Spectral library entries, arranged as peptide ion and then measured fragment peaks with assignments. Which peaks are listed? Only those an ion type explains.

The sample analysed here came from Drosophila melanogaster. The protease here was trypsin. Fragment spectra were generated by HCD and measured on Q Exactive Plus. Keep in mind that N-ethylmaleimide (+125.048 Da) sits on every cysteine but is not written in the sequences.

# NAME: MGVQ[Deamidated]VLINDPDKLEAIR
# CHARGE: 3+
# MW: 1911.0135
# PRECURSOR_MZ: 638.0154
Ion m/z	int	label
175.119	20	y1
185.128	10	AI internal
185.165	21	VL-28 internal
189.069	57	b2
201.124	16	VQ[Deamidated]-28 internal
213.160	22	VL internal
229.119	28	VQ[Deamidated] internal
260.143	11	a3
286.140	17	GVQ[Deamidated] internal
288.138	33	b3
328.187	10	VQ[Deamidated]V internal
342.203	13	Q[Deamidated]VL internal
359.240	10	y3
385.209	11	GVQ[Deamidated]V internal
417.180	22	b4
471.275	18	y8^2
585.810	28	y10^2
642.352	52	y11^2
698.894	100	y12^2
748.428	70	y13^2
803.945	15	y14-18^2
804.444	18	y14-17^2
812.950	71	y14^2
862.486	15	y15^2
890.995	63	y16^2
941.543	43	y8
1056.568	10	y9
1170.612	25	y10
1283.699	10	y11
Estimated probability: 99%